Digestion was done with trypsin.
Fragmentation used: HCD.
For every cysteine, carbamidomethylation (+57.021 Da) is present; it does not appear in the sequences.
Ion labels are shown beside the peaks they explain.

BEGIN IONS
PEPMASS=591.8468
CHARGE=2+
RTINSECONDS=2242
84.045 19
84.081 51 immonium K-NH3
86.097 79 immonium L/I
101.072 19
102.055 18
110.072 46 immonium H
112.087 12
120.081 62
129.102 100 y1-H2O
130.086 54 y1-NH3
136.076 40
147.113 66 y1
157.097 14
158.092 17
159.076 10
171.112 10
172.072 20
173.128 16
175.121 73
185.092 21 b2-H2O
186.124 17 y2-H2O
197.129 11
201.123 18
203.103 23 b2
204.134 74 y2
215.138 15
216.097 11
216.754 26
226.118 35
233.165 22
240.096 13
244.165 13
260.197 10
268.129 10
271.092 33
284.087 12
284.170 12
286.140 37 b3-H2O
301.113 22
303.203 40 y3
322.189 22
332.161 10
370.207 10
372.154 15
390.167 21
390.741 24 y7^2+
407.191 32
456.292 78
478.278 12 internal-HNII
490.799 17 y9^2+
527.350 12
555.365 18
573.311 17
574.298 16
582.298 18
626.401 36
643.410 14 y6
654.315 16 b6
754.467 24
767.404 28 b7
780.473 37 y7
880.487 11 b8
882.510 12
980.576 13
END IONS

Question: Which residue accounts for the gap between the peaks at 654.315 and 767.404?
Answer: The interval measures 113.089 and matches leucine or isoleucine (L/I), residue mass 113.084.

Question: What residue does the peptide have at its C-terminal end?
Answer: Lysine, written K.

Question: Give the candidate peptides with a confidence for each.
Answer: TTTVHNIIVGK
Assignment confidence: very high

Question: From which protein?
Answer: Oxysterol-binding protein 1 (Osbp, Q3B7Z2), residues 577 to 587.